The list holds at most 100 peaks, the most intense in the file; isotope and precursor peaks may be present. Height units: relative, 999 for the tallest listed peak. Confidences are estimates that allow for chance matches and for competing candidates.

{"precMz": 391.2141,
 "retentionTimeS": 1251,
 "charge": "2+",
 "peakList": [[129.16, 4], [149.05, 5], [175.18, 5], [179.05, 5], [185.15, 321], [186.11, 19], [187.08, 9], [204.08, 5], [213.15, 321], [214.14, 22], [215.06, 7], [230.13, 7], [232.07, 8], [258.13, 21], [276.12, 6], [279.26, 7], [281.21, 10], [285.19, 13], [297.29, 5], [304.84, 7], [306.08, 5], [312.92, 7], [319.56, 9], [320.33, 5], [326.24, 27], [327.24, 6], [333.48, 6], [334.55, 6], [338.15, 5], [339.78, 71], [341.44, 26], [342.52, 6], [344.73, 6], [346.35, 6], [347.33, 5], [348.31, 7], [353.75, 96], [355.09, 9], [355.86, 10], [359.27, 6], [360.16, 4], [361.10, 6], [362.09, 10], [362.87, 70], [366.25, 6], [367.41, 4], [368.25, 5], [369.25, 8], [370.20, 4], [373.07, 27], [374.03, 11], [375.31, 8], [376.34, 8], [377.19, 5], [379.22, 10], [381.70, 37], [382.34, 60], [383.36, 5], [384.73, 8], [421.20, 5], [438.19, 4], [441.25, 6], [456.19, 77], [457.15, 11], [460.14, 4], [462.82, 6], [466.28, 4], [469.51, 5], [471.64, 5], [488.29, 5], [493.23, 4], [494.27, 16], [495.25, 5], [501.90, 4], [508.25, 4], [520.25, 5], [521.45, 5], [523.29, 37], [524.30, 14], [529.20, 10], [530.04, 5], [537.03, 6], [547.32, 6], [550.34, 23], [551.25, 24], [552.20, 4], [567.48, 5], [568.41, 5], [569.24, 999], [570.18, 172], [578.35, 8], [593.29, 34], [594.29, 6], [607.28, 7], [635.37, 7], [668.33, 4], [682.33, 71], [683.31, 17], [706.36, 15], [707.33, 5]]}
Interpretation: VLLDHGAG - 99%
Modified residues: none
Elemental formula: C34H56N10O11
Bond coverage: 4 of 7
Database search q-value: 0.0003
Measured neutral mass: 780.414 Da
Order not fixed by the main ion series: D4-A7
Identified fragments:
- 185.15: a2
- 213.15: b2
- 326.24: b3
- 353.75: b7(2+)
- 382.34: prec-H2O(2+)
- 456.19: y5
- 457.15: y5 M+1
- 550.34: a5
- 551.25: y6-H2O
- 552.20: y6-H2O M+1
- 569.24: y6
- 570.18: y6 M+1
- 682.33: y7
- 683.31: y7 M+1

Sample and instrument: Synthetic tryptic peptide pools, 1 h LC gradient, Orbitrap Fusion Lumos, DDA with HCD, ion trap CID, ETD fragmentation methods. The sample: run type: standard; material: synthetic tryptic peptide pool. The fragmentation method was CID. Expect fragment mass errors of up to 0.5 m/z. Source: synthetic peptides.